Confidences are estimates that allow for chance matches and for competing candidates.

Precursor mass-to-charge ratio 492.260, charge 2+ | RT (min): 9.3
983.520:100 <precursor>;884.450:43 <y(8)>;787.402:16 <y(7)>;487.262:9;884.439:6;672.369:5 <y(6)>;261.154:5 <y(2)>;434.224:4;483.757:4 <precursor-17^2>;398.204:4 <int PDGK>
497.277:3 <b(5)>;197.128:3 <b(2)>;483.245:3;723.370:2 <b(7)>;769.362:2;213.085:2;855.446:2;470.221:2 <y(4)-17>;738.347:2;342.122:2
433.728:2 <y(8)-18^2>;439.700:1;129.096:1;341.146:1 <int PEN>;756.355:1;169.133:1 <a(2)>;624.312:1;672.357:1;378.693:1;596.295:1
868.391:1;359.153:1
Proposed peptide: VPDGKPENK (prob. 99%)
Modified residues: none | Molecular formula: C42H70N12O15 | Calculated monoisotopic mass: 982.5084 Da | Backbone bonds with an ion: 5 of 8 | Stretches of unproven order: G4-K5, P6-E7, N8-K9

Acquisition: Digest: trypsin.